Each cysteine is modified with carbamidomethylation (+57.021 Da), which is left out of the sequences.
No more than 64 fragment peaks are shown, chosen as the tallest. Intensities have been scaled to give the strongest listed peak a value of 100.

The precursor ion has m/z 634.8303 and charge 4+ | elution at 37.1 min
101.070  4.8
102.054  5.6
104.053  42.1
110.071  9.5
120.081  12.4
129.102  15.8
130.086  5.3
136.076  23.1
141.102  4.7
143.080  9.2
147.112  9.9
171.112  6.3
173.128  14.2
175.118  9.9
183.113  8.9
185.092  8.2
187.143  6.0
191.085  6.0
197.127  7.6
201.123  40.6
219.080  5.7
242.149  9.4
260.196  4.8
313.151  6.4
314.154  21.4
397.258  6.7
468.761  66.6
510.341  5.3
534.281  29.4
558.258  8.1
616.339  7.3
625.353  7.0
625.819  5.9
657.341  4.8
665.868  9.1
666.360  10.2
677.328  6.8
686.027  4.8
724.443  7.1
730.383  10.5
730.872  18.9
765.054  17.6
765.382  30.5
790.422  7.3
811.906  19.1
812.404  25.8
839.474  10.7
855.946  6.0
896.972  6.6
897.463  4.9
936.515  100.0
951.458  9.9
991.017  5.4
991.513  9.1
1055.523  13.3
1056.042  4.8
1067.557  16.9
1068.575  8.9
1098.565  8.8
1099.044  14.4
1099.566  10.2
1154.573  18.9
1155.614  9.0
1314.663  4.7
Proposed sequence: (+42.01)-MPEMHFKTPKISMPDVDLHLK
Match probability: 90%
Intensity explained: 53% | From protein: Neuroblast differentiation-associated protein AHNAK (AHNAK, Q09666) | Protein's organism: Homo sapiens
Identified fragments:
- 102.054: imm(E)
- 104.053: imm(M)
- 110.071: imm(H)
- 120.081: imm(F)
- 129.102: y(1)-H2O
- 130.086: y(1)-NH3
- 147.112: y(1)
- 173.128: int IS-CO
- 183.113: int IS-H2O
- 191.085: int SM-CO
- 201.123: int IS
- 219.080: int SM
- 242.149: y(6) 3+
- 260.196: y(2)
- 397.258: y(3)
- 468.761: y(8) 2+
- 510.341: y(4)
- 534.281: y(9) 2+
- 625.819: y(11)-NH3 2+
- 677.328: int PDVDLH
- 724.443: y(6)
- 839.474: y(7)
- 936.515: y(8)
- 1067.557: y(9)
- 1154.573: y(10)

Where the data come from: Organism(s): Homo sapiens. Digestion of the proteins employed trypsin. The fragments were produced by HCD.